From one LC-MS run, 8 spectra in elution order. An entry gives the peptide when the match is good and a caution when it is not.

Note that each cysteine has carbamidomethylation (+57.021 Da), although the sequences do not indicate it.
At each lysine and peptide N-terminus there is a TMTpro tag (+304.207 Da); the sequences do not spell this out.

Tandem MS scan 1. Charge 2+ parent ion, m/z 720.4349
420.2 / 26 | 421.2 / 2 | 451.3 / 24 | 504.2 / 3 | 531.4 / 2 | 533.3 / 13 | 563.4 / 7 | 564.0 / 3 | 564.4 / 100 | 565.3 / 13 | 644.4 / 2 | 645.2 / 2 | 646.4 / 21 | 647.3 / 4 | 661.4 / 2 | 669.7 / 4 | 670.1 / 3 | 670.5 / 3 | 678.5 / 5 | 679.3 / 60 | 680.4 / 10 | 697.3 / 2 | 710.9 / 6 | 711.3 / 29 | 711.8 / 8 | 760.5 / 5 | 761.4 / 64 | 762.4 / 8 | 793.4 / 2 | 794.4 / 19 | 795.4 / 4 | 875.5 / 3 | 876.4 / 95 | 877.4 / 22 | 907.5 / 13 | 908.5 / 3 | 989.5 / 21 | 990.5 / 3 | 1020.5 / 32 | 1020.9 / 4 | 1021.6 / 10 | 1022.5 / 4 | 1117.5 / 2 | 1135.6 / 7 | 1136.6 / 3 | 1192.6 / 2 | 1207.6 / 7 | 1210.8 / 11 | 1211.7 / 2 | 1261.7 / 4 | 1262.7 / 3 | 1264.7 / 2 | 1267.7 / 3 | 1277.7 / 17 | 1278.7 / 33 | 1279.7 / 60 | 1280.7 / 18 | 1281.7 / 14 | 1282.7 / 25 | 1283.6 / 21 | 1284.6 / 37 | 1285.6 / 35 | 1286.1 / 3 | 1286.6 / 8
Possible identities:
- DLLDDLK, 0.80
- DLIDDLK, 0.15
Assigned peaks (first sequence): 420.2 b1 | 421.2 b1 isotope | 451.3 y1 | 533.3 b2 | 564.4 y2 | 565.3 y2 isotope | 646.4 b3 | 647.3 b3 isotope | 661.4 y3-H2O | 679.3 y3 | 680.4 y3 isotope | 711.3 p-H2O^2 | 761.4 b4 | 762.4 b4 isotope | 794.4 y4 | 795.4 y4 isotope | 876.4 b5 | 877.4 b5 isotope | 907.5 y5 | 908.5 y5 isotope | 989.5 b6 | 990.5 b6 isotope | 1020.5 y6

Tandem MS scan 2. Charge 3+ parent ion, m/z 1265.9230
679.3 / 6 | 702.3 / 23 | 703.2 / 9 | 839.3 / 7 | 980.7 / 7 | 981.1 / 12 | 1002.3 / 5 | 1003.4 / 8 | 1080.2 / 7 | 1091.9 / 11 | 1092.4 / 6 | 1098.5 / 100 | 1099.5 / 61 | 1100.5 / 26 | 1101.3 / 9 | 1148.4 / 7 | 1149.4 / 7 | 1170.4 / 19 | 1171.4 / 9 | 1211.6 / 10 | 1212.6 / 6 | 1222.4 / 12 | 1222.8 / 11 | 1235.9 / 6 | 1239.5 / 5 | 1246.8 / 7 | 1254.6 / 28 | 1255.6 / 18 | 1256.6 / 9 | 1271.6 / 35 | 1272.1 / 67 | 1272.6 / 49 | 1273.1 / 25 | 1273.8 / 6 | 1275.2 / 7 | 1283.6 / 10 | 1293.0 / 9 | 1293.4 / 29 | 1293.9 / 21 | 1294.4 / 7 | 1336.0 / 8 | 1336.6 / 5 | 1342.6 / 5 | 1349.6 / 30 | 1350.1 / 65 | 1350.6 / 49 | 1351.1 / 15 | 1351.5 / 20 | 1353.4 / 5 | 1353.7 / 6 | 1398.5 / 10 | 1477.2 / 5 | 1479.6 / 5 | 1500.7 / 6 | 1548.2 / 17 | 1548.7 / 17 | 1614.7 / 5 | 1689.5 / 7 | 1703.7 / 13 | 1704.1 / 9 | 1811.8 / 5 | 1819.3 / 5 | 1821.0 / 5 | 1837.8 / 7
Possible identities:
- DCVCYPAPMTVSCQAHNFAAIPEGIPVDSER, 0.98
PTMs: only the fixed ones; Elemental formula: C156[13C]7H252N42[15N]2O52S4; Calculated mass: 3794.7486 Da; Precursor mass error: -0.4 ppm; Intensity explained: 38%; Residues the ladder does not order: D1-V3, P6-A7, P8-M9, V11-H16, P22-I25, P26-D28, S29-R31
Assigned peaks: 679.3 b3 | 702.3 y6 | 703.2 y6 isotope | 839.3 b4 | 1002.3 b5 | 1091.9 b16^2 | 1098.5 y10 | 1148.4 b17^2 | 1149.4 y21^2 | 1170.4 b7 | 1171.4 b7 isotope | 1211.6 y11 | 1212.6 y11 isotope | 1222.4 b18^2 | 1239.5 a8 | 1293.4 b20^2 | 1336.6 y13-NH3 | 1350.1 b21^2 | 1353.7 y13 | 1398.5 b9 | 1500.7 y14 | 1548.2 b25^2 | 1614.7 y15 | 1703.7 b28^2

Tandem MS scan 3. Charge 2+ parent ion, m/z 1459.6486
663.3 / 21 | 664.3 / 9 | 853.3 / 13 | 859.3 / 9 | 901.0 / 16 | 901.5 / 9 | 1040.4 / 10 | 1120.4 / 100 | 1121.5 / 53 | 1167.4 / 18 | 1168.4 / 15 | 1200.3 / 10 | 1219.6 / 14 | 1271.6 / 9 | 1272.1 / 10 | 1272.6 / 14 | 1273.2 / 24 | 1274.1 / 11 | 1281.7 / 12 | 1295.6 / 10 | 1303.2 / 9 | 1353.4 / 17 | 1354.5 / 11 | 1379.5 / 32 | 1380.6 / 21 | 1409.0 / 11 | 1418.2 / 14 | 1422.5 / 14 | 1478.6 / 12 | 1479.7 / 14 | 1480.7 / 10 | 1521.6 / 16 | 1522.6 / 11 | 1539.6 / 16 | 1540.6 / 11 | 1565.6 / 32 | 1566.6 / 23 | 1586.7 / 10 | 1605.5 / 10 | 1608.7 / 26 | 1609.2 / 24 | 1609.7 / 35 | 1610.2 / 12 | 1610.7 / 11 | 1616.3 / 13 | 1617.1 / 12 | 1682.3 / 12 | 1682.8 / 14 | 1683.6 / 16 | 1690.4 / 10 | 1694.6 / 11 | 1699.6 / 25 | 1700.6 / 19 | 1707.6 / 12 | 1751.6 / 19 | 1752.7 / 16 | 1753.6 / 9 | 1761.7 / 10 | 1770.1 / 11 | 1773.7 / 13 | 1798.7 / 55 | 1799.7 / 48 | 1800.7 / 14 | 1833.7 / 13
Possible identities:
- SDCGEWQWSVCVPTSGDCGLGTR, 0.90
PTMs: only the fixed ones; Elemental formula: C115[13C]7H185N33[15N]2O42S3; Calculated mass: 2917.2754 Da; Precursor mass error: +2.5 ppm; Intensity explained: 55%; Residues the ladder does not order: S1-E5, W6-Q7, P13-D17, C18-R23
Assigned peaks: 663.3 y6 | 664.3 y6 isotope | 853.3 b5 | 1120.4 y11 | 1121.5 y11 isotope | 1167.4 b7 | 1168.4 b7 isotope | 1219.6 y12 | 1353.4 b8 | 1354.5 b8 isotope | 1379.5 y13 | 1380.6 y13 isotope | 1422.5 b9-H2O | 1478.6 y14 | 1521.6 b10-H2O | 1539.6 b10 | 1540.6 b10 isotope | 1565.6 y15 | 1566.6 y15 isotope | 1699.6 b11 | 1700.6 b11 isotope | 1751.6 y16 | 1752.7 y16 isotope | 1798.7 b12 | 1799.7 b12 isotope

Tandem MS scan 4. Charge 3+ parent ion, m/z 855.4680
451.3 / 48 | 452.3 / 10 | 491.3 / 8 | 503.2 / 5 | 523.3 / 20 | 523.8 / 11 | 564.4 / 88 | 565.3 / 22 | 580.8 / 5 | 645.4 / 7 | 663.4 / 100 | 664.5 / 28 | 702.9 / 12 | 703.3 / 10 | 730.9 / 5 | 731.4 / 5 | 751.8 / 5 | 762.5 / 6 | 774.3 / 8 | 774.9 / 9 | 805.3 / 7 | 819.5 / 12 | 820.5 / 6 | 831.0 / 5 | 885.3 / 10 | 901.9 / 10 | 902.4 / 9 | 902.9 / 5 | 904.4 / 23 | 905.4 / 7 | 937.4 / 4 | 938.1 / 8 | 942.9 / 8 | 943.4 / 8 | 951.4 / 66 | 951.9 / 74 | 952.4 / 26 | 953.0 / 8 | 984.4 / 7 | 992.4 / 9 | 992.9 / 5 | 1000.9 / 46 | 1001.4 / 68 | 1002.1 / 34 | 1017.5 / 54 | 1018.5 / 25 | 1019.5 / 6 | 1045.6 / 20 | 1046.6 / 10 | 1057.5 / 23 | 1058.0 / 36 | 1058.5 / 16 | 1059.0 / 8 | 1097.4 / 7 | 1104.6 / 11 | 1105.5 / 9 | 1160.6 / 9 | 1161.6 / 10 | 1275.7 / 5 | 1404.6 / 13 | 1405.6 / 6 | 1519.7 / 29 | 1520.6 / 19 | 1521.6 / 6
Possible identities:
- WGQEVISGNEDPEGVVLK, 0.99
PTMs: only the fixed ones; Elemental formula: C102[13C]14H184N24[15N]4O36; Calculated mass: 2563.3779 Da; Precursor mass error: +1.7 ppm; Intensity explained: 70%; Residues the ladder does not order: G2-E4, P12-E13
Assigned peaks: 451.3 y1 | 452.3 y1 isotope | 491.3 b1 | 523.3 y7^2 | 564.4 y2 | 565.3 y2 isotope | 580.8 y8^2 | 663.4 y3 | 664.5 y3 isotope | 703.3 b10^2 | 731.4 y11^2 | 762.5 y4 | 774.9 y12^2 | 805.3 b4 | 819.5 y5 | 820.5 y5 isotope | 831.0 y13^2 | 901.9 b14^2 | 904.4 b5 | 905.4 b5 isotope | 942.9 b15-H2O^2 or b15-NH3^2 | 951.9 b15^2 | 1001.4 b16^2 | 1017.5 b6 | 1018.5 b6 isotope | 1045.6 y7 | 1046.6 y7 isotope | 1058.0 b17^2 | 1104.6 b7 | 1105.5 b7 isotope | 1160.6 y8 | 1161.6 b8 | 1275.7 b9 | 1404.6 b10 | 1405.6 b10 isotope | 1519.7 b11 | 1520.6 b11 isotope

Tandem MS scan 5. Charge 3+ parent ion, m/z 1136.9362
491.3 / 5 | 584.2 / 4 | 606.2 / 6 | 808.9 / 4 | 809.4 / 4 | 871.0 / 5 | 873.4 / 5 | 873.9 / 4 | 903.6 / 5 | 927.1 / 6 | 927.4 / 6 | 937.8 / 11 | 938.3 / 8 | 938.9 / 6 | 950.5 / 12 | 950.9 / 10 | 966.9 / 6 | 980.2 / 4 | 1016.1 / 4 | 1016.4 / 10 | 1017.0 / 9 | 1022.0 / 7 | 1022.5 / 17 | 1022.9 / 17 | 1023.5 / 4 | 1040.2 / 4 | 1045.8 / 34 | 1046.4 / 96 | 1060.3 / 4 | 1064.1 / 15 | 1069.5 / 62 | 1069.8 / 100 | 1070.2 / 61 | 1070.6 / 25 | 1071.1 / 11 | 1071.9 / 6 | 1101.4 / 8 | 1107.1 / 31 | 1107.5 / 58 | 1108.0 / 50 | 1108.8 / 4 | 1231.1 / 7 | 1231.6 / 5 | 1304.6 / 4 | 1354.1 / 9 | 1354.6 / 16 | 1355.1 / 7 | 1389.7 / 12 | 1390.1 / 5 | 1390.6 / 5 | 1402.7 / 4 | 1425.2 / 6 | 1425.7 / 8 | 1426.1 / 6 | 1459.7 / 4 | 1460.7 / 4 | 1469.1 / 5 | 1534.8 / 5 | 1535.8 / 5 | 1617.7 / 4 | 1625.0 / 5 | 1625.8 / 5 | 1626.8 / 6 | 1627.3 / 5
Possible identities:
- ADDKEACFAEEGPKFVAASQAALA, 0.90
PTMs: only the fixed ones; Elemental formula: C132[13C]21H241N31[15N]6O47S; Calculated mass: 3407.7853 Da; Precursor mass error: +0.4 ppm; Intensity explained: 30%; Residues the ladder does not order: A1-D2, K4-A9, G12-K14, F15-V16, S19-Q20
Assigned peaks: 491.3 b2 | 606.2 b3 | 808.9 b9^2 | 937.8 b11^2 | 950.5 b18^3 | 1022.5 b20^3 | 1069.8 b22^3 | 1107.5 b23^3 | 1231.1 b14^2 | 1354.6 b16^2 | 1389.7 b17^2 | 1425.7 b18^2 | 1534.8 y13 | 1535.8 y13 isotope

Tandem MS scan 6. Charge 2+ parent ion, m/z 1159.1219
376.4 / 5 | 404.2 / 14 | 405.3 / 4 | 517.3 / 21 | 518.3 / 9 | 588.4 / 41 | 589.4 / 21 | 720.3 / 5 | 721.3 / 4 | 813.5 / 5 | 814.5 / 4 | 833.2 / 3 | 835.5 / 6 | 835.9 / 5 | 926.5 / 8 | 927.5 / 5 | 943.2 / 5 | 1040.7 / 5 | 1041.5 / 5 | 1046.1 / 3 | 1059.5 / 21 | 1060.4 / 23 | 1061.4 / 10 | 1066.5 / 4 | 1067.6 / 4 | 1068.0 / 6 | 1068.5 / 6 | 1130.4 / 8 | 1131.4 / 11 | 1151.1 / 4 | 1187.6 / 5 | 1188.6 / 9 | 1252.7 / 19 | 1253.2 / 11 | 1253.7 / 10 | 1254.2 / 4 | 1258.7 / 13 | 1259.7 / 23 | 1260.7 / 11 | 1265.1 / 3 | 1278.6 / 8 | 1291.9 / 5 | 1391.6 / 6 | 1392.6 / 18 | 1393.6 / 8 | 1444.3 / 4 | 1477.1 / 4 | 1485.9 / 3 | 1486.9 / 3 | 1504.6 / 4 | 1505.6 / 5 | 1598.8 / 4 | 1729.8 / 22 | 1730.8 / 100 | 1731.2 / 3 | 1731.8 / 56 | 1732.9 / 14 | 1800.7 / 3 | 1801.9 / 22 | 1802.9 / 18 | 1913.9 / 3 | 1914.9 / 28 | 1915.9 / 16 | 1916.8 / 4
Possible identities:
- VLAPQINFAPEIASEEER, 0.99
PTMs: only the fixed ones; Elemental formula: C97[13C]7H166N24[15N]2O33; Calculated mass: 2316.2286 Da; Precursor mass error: +0.3 ppm; Intensity explained: 37%; Residues the ladder does not order: P4-Q5, P10-E11, A13-R18
Assigned peaks: 376.4 a1 | 404.2 b1 | 405.3 b1 isotope | 517.3 b2 | 518.3 b2 isotope | 588.4 b3 | 589.4 b3 isotope | 720.3 y6 | 813.5 b5 | 833.2 y7 | 926.5 b6 | 927.5 b6 isotope | 1040.7 b7 | 1041.5 y9-H2O | 1059.5 y9 | 1130.4 y10 | 1187.6 b8 | 1258.7 b9 | 1259.7 y11-H2O | 1260.7 y11-H2O isotope | 1391.6 y12 | 1504.6 y13 | 1505.6 y13 isotope | 1729.8 y15 | 1800.7 y16 | 1913.9 y17

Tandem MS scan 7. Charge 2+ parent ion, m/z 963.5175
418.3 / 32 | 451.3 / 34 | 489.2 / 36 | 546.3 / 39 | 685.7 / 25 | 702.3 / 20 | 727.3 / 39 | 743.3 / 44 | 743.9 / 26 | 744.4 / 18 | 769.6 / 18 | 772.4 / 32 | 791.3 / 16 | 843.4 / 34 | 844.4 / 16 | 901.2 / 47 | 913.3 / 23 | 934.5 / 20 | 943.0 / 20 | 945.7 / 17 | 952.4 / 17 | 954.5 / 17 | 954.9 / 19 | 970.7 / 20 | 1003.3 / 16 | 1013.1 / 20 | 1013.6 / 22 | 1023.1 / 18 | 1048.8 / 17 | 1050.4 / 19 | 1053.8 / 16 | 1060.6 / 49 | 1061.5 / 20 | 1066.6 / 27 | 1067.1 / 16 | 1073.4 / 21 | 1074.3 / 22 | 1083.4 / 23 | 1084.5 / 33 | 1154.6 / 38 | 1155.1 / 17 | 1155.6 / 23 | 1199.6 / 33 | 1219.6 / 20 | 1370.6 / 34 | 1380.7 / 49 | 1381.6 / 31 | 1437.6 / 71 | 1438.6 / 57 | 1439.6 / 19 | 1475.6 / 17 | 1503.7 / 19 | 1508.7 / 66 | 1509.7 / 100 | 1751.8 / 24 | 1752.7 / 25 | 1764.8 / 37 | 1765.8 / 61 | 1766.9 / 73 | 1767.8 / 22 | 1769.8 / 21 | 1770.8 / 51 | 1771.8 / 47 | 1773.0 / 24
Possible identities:
- LAGPEAGLGEYLFER, 0.99
PTMs: only the fixed ones; Elemental formula: C82[13C]7H137N19[15N]2O26; Calculated mass: 1925.0219 Da; Precursor mass error: -0.8 ppm; Intensity explained: 38%; Residues the ladder does not order: P4-E5, G7-L8, G9-E10, Y11-L12, F13-E14
Assigned peaks: 418.3 b1 | 451.3 y3 | 489.2 b2 | 546.3 b3 | 727.3 y5 | 772.4 b5 | 843.4 b6 | 844.4 b6 isotope | 913.3 y7 | 954.5 p-H2O^2 | 1013.6 b8 | 1083.4 y9 | 1154.6 y10 | 1199.6 b10 | 1380.7 y12 | 1381.6 y12 isotope | 1437.6 y13 | 1438.6 y13 isotope | 1508.7 y14 | 1751.8 b14 | 1752.7 b14 isotope

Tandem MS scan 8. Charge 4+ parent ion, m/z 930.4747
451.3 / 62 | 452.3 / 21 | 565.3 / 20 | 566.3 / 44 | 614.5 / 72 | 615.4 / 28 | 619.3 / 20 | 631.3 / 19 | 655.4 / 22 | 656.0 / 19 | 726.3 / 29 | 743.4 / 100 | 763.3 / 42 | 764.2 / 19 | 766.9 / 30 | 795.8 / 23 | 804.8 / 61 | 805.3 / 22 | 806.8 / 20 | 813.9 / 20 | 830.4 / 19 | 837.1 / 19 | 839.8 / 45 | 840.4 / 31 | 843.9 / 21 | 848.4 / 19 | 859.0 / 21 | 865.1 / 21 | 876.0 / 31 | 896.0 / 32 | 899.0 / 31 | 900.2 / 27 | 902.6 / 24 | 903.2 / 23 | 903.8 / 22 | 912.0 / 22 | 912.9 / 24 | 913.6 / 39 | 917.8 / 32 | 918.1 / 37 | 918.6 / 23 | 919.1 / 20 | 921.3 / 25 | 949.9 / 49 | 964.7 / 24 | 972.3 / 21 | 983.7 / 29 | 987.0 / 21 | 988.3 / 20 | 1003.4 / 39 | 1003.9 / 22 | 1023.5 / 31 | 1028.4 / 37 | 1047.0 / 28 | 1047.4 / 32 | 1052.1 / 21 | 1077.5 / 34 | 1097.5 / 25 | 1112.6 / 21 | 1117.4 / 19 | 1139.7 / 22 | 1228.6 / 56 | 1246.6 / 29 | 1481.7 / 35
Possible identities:
- CGPPPPIDNGDTTSFPLSVYAPDSSVEYK, 0.90
PTMs: only the fixed ones; Elemental formula: C154[13C]14H254N34[15N]4O54S; Calculated mass: 3717.8369 Da; Precursor mass error: +8.8 ppm; Intensity explained: 30%; Residues the ladder does not order: C1-P3, P4-I7, D8-T12, F15-A21, D23-V26
Assigned peaks: 451.3 y1 | 452.3 y1 isotope | 566.3 y7^2 | 614.5 y2 | 615.4 y2 isotope | 619.3 b3 | 743.4 y3 | 848.4 b14-H2O^2 | 1003.4 y15^2 | 1023.5 b7 | 1047.4 y16^2 | 1097.5 y17^2 | 1228.6 y8 | 1246.6 b21^2

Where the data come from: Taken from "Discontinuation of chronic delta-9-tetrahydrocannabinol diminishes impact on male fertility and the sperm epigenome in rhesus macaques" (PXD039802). Sample from Macaca mulatta. Sample conditions: run type: fraction series; material: seminal fluid; mixed conditions: pre-THC, moderate THC, heavy THC and post-discontinuation samples plus pooled reference. Digestion enzyme: trypsin. Which instrument? Orbitrap Fusion. MS2 resolution: low (0.5 m/z tolerance).